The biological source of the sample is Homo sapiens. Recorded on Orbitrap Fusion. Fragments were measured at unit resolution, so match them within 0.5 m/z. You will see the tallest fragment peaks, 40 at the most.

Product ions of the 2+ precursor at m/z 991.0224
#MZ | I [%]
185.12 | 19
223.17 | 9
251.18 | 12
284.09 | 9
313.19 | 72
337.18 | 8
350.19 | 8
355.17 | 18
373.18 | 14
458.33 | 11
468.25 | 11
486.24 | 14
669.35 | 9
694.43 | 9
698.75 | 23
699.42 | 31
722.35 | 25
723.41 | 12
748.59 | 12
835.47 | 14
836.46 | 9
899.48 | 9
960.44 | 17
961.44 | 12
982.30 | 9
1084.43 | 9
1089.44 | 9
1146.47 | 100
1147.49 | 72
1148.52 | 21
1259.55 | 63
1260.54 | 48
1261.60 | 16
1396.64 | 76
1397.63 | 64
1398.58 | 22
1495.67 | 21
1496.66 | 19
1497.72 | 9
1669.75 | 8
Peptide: LASTLVHLGEYQAAVDGAR(+10)
P(correct): 99%
Calculated mass: 1980.0304 Da | Share of listed intensity explained: 82% | Backbone bonds with an ion: 9 of 18 | Source protein: Clathrin heavy chain 1 (CLTC, Q00610) | Residues: 1227-1245
Assignments: 313.19: y3 | 669.35: y7 | 960.44: y9 | 1089.44: y10 | 1146.47: y11 | 1259.55: y12 | 1396.64: y13 | 698.75: y13++ | 1495.67: y14 | 748.59: y14++ | 373.18: b4 | 486.24: b5 | 722.35: b7 | 835.47: b8 | 355.17: b4-H2O | 468.25: b5-H2O | 458.33: a5 | 694.43: a7 | 185.12: y1 or b2 | 982.30: p-H2O++ | 723.41: b7 isotope | 836.46: b8 isotope | 961.44: y9 isotope | 1147.49: y11 isotope | 1260.54: y12 isotope | 1397.63: y13 isotope | 1496.66: y14 isotope